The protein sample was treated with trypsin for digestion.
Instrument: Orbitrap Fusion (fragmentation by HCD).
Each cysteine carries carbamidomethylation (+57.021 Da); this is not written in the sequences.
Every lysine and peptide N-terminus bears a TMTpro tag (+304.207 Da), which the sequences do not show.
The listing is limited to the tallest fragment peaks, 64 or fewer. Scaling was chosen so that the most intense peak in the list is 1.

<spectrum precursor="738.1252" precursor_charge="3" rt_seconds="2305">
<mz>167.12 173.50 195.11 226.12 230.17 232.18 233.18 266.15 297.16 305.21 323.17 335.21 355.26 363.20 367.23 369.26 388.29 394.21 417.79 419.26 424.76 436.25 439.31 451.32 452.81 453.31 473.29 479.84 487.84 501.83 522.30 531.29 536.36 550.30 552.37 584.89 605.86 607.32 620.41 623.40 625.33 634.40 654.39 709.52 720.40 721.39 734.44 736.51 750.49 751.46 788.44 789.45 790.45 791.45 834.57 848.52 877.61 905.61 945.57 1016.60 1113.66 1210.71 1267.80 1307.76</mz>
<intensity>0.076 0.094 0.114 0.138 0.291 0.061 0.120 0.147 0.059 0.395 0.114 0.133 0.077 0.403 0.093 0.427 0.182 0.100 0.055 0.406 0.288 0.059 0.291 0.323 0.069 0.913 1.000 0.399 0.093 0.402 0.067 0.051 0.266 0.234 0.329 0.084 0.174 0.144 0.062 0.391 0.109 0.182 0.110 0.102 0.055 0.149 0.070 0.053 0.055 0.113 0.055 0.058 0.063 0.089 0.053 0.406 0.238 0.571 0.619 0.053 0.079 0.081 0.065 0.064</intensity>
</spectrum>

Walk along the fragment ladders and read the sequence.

Given a precursor m/z of 738.1252 and a charge of 3+, the neutral mass equals 2211.354 Da.

y-ion series, C-terminus onward, starting at 19.018 (water plus a proton):
y1 451.32: +432.30 = K(+304.21)
y2 552.37: +101.05 = T
y3 623.40: +71.03 = A
y4 751.46: +128.06 = Q
y5 848.52: +97.06 = P
y6 945.57: +97.05 = P
y7 1016.60: +71.03 = A
y8 1113.66: +97.06 = P
y9 1210.71: +97.05 = P
y10 1307.76: +97.05 = P
From: last y ion; to: whole peptide (MH+); difference: 904.60 = a stretch that the mass alone does not identify

Series: b; read from: N-terminus; start: a proton (1.007):
b2 834.57: +833.56 = possibly K(+304.21) + P, after taking off the terminal +304.21
b3 905.61: +71.04 = A
b(n) 1267.80: +362.19 = a stretch that the mass alone does not identify

So far the sequence reads {833.56}APPPAPPQATK, with masses in place of the unread parts.

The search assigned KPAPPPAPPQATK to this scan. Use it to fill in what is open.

[+304.2071]-K[+304.2071]P weighs 833.562, for the gap of 833.56.
Peptide mass: 2211.356 Da (calculated).

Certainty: 99%
Peak annotations:
y1 451.32
y2 552.37
y3 623.40
y4 751.46
y5 848.52
y5^2+ 424.76
y6 945.57
y6^2+ 473.29
y7 1016.60
y8 1113.66
y9 1210.71
y9^2+ 605.86
y10 1307.76
y10^2+ 654.39
b1^2+ 369.26
b2 834.57
b2^2+ 417.79
b3 905.61
b3^2+ 453.31
b4^2+ 501.83
b7 1267.80
b7^2+ 634.40
y4-NH3 734.44
y4-H2O^2+ 367.23
a1 709.52
a3 877.61
int(PP-CO) 167.12
int(PP) 195.11
int(PQ) 226.12
int(PAP) 266.15
int(PQA) 297.16
int(PPQ) 323.17
int(PAPP) 363.20
int(APPQ) 394.21
int(PAPPPA) 531.29
cleaved tag 305.21